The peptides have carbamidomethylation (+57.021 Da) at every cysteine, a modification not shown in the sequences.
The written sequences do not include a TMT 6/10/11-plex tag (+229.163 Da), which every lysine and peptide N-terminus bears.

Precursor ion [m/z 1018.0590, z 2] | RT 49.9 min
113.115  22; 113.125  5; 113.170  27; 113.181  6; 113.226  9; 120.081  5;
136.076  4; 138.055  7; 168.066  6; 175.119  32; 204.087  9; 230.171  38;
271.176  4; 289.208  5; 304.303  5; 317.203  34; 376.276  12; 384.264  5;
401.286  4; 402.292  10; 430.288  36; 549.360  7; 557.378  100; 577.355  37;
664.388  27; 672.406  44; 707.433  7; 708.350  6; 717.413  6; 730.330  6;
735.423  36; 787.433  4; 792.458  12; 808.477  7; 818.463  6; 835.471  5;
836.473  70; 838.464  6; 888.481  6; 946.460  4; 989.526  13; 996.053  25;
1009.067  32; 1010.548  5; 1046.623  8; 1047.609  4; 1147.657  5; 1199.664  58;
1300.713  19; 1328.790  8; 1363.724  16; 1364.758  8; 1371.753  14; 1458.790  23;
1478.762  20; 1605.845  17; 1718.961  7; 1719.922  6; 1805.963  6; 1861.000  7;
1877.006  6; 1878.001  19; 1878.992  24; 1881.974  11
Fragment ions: 120.081 [immonium F]; 175.119 [y1]; 230.171 [tag ion]; 271.176 [y2-NH3]; 289.208 [a1]; 317.203 [b1]; 384.264 [y3-NH3]; 401.286 [y3]; 402.292 [a2]; 430.288 [b2]; 549.360 [a3]; 557.378 [y5]; 577.355 [b3]; 664.388 [b4]; 672.406 [y6]; 707.433 [a5]; 717.413 [b5-H2O]; 735.423 [b5]; 787.433 [y7]; 808.477 [a6]; 818.463 [b6-H2O]; 836.473 [b6]; 888.481 [y8]; 989.526 [y9]; 1009.067 [parent-H2O++]; 1147.657 [b9]; 1199.664 [y11]; 1300.713 [y12]; 1363.724 [b11]; 1371.753 [y13]; 1458.790 [y14]; 1478.762 [b12]; 1605.845 [y15]; 1861.000 [b16]
Leading candidate: SLFSATPLTTDDGVLLR
Confidence: highly likely, 90%
Formula: C88[13C]4H152N21[15N]O29
Theoretical neutral mass: 2034.1200 Da
Error: -8.1 ppm
Intensity explained: 72%
Bonds covered: 13 of 16
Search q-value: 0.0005
From protein: Dual E2 ubiquitin-conjugating enzyme/E3 ubiquitin-protein ligase BIRC6 (Birc6, A0A0G2JZ53)
Protein positions: 4310-4326
Stretches of unproven order: P7-L8, G13-V14

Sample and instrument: Sample source (organism): Rattus norvegicus. The sample: material: adenohypophysis; multiplexed conditions: negative control and GnRH (gonadorelin) treated. The digest was prepared with trypsin. Instrument: Q Exactive HF (fragmentation by HCD).